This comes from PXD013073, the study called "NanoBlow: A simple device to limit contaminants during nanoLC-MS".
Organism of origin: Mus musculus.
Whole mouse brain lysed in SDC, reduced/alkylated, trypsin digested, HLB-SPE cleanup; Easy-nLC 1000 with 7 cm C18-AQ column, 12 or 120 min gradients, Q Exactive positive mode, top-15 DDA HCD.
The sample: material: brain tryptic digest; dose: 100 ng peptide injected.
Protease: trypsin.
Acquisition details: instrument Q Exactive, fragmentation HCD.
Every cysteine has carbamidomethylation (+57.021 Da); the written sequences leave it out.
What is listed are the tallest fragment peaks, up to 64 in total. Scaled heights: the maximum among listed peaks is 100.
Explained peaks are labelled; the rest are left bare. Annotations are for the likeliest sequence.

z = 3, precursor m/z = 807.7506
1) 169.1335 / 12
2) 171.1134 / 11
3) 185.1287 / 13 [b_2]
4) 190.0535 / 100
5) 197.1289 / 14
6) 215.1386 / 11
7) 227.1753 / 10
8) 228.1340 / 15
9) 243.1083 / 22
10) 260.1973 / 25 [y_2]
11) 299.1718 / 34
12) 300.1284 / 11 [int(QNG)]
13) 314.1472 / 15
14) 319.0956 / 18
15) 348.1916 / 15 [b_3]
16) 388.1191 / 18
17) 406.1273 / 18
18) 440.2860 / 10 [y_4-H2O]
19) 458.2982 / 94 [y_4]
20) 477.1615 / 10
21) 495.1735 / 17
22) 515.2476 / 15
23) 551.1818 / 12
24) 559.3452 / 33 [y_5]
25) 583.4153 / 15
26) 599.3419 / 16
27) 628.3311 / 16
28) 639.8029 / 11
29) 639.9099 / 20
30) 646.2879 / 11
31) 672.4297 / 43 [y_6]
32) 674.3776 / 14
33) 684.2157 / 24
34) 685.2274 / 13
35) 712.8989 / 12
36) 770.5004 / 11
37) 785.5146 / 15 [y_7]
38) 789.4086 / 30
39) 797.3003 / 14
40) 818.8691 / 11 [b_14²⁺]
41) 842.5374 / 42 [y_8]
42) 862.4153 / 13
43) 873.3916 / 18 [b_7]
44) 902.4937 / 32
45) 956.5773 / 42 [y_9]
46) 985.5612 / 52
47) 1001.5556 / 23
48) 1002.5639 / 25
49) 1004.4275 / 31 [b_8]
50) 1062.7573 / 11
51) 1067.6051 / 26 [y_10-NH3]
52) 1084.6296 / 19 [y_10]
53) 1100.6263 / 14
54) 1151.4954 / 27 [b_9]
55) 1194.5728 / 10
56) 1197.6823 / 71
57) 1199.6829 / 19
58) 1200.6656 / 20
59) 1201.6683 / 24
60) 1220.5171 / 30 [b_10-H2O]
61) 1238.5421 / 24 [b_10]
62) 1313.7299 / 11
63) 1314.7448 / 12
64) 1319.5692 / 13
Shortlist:
  AIYIHCDMFSVQNGLLTPTLK, probability 0.99
Modified residues: only the fixed ones
Cleavages seen: 14 of 20
Protein: Long-chain-fatty-acid--CoA ligase 6 (Acsl6, Q91WC3)
Taxon: Mus musculus